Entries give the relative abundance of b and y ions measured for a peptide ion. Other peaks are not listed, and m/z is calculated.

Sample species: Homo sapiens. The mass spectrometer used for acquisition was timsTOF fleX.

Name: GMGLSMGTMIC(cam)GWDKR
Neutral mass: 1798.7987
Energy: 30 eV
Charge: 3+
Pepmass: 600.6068
721.323 <57.71%> = y12++
735.316 <32.06%> = b8
806.376 <100.00%> = y14++
821.372 <33.33%> = y6
934.456 <46.14%> = y7
1065.497 <41.02%> = y8
1166.545 <66.65%> = y9
1223.566 <29.49%> = y10
//

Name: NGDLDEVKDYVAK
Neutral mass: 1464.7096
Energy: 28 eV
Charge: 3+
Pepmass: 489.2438
575.257 <76.17%> = b10++
644.252 <63.48%> = b6
660.309 <17.46%> = b12++
676.341 <15.87%> = y12++
723.404 <61.91%> = y6
822.472 <100.00%> = y7
951.515 <31.74%> = y8
986.443 <77.78%> = b9
1066.542 <52.39%> = y9
1149.506 <38.09%> = b10
//

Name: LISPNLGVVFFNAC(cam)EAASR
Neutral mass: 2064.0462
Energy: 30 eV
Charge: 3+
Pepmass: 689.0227
878.378 <20.00%> = y8
893.545 <22.00%> = b9
919.946 <100.00%> = y17++
1025.447 <39.99%> = y9
1040.614 <64.01%> = b10
1172.515 <66.02%> = y10
//

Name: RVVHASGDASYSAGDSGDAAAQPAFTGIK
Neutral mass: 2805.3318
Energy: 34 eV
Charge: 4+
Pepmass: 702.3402
861.483 <59.23%> = y8
866.880 <73.68%> = b18++
902.398 <94.73%> = b19++
932.520 <65.77%> = y9
937.917 <57.91%> = b20++
973.435 <100.00%> = b21++
980.491 <46.04%> = b10
1003.557 <32.89%> = y10
1037.465 <31.57%> = b22++
1074.594 <38.16%> = y11
1189.621 <55.27%> = y12
1245.568 <13.16%> = b26++
1333.675 <75.00%> = y14
//